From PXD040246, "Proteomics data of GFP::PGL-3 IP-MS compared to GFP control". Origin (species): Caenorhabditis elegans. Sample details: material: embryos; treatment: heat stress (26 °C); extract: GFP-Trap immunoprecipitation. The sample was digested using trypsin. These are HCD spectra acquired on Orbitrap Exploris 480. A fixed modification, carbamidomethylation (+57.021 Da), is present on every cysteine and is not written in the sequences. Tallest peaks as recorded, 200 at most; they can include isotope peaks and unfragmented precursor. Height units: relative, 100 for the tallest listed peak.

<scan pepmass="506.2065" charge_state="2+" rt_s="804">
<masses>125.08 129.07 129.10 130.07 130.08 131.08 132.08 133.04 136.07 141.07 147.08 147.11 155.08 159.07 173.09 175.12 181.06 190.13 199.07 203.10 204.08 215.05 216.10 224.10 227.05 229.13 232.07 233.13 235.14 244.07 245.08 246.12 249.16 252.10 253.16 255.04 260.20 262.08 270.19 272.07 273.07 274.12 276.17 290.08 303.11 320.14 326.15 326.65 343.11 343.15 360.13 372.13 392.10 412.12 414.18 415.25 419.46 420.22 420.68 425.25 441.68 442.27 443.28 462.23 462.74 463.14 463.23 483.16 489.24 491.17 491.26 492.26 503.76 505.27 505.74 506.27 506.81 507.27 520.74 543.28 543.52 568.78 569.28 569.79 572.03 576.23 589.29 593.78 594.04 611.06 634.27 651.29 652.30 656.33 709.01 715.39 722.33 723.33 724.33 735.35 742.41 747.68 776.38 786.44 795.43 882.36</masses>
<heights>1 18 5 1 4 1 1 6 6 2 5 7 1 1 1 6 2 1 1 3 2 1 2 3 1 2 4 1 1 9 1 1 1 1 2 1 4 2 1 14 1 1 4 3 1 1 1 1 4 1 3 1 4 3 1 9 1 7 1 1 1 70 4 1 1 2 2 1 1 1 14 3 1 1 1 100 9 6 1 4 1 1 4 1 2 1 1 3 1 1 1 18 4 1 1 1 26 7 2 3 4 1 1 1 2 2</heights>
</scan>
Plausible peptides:
#1 ECACACLK, very high, 99%
Modified residues: only the fixed ones
Chemical formula: C38H66N12O14S3
Calculated monoisotopic mass: 1010.3984 Da
Mass error: +0.1 ppm
Intensity explained: 29%
Species: Caenorhabditis elegans
Neutral mass: 1010.398 Da
Identified fragments:
y6: 722.33
y5: 651.29
y4: 491.26
b2-H2O: 272.07
y1: 147.11
y6 M+1: 723.33
y3: 420.22
C(cam) immonium: 133.04
y1-H2O: 129.10
b3-H2O: 343.11
y2: 260.20
y5 M+1: 652.30
CAC internal: 392.10
y1-NH3: 130.08
b2: 290.08
y4 M+1: 492.26
CACA internal: 463.14
a2: 262.08
y6 M+2: 724.33
y7: 882.36
y5-NH3: 634.27
ACA internal: 303.11
y7^2+: 441.68
y5^2+: 326.15
b2-H2O M+1: 273.07